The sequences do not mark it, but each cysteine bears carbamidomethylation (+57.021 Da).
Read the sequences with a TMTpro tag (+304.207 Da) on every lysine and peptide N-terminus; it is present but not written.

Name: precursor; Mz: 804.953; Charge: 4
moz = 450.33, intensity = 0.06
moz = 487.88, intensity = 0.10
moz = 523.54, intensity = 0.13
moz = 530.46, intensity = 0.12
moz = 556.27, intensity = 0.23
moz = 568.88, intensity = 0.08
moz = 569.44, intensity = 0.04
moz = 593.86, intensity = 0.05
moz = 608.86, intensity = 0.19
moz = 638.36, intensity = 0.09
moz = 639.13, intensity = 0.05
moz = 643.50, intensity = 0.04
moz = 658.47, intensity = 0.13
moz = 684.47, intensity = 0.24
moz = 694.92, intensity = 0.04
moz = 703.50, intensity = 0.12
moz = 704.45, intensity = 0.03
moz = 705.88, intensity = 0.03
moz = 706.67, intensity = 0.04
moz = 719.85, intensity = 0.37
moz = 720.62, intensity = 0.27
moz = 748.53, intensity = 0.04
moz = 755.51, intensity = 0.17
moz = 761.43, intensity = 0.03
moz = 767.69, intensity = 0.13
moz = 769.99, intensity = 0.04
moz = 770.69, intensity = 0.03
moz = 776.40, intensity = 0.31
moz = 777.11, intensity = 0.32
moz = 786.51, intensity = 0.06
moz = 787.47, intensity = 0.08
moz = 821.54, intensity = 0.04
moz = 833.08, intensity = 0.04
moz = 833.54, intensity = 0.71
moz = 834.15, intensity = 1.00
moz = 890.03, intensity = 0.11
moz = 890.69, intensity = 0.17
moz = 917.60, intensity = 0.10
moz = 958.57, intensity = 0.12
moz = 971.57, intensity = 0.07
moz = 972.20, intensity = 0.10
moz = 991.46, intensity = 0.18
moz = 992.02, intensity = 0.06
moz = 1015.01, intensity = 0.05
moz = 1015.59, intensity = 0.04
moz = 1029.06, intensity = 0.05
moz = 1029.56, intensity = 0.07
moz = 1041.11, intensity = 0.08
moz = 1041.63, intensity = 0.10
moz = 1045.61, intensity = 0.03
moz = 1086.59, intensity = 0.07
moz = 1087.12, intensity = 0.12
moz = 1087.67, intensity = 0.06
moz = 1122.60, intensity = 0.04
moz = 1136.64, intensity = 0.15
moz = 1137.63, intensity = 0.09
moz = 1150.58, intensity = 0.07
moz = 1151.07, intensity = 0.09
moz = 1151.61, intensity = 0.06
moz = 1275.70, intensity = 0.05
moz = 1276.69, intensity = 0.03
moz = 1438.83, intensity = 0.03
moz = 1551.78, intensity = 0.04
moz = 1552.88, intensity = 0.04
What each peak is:
487.88  b7++
523.54  b8++
556.27  y12+++
568.88  y10++
638.36  b10++
658.47  y6
703.50  b4
704.45  b4 13C
719.85  b11++
767.69  b12-H2O++ or y18+++
776.40  b12++
786.51  b5-H2O
821.54  y7
833.54  y12++
890.03  y13++
917.60  b6
971.57  y14++
1029.06  y15++
1041.11  b14++
1045.61  b8
1086.59  y16++
1136.64  y10
1137.63  y10 13C
1151.07  y18++
1275.70  b10
1276.69  b10 13C
1438.83  b11
1551.78  b12
1552.88  b12 13C
Match: VEGLTLGADDYLPKPFAYAELVAR, near certain
PTMs: only the fixed ones
Formula: C137[13C]14H236N30[15N]4O42
Theoretical neutral mass: 3215.7727 Da
Explained intensity: 46%
Cleavages seen: 11 of 23
Organism: Streptomyces formicae
Order taken from the database: V1-L4, T5-L6, P13-K14, P15-A17, A19-R24

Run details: This sample is of Streptomyces formicae origin. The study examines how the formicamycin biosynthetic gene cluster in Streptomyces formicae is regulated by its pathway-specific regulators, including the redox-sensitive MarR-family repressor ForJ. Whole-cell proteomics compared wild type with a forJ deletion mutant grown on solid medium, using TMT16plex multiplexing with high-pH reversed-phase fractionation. The sample: material: whole-cell biomass; medium: SFM agar; time: 5 days growth. Protease for the digest: trypsin. Spectra were acquired by CID fragmentation; the instrument was Orbitrap Eclipse. Fragment tolerance: 0.5 m/z.